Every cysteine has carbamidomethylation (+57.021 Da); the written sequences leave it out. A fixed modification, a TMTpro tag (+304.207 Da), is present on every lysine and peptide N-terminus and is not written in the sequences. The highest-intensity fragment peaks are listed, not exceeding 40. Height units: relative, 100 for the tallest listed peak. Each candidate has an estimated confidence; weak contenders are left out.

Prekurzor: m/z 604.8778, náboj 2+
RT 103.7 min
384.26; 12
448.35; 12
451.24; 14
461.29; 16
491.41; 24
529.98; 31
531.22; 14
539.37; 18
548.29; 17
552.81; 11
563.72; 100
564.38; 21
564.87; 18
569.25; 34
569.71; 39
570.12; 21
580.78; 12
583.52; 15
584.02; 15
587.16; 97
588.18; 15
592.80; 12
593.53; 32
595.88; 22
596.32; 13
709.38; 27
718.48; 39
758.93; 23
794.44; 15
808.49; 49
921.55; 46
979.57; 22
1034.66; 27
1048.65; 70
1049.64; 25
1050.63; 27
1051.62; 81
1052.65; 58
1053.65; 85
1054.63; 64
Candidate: WFAVLLR (0.99)
Formula: C54[13C]7H94N12[15N]2O11
Monoisotopic mass: 1207.7402 Da
Intensity explained: 19%
Backbone bonds with an ion: 5 of 6
Measured neutral mass: 1207.741 Da
Residues the ladder does not order: F2-A3
Fragment assignments:
y(3)-NH3 384.26
b(1) 491.41
parent-H2O 2+ 595.88
b(3) 709.38
y(6) 718.48
b(4) 808.49
b(5) 921.55
b(6) 1034.66

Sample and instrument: Sample organism: Streptomyces formicae. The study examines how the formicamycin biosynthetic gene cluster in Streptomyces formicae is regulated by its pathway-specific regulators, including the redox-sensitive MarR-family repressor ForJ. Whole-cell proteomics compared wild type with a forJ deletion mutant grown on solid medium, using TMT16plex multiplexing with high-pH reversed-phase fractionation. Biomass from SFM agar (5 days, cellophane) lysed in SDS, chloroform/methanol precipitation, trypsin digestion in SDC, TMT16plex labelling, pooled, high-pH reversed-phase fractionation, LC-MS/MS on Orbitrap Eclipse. Experimental condition: material: whole-cell biomass; medium: SFM agar; time: 5 days growth. The proteins underwent trypsin digestion. Instrument: Orbitrap Eclipse; fragmentation: CID. Fragments were measured at unit resolution, so match them within 0.5 m/z.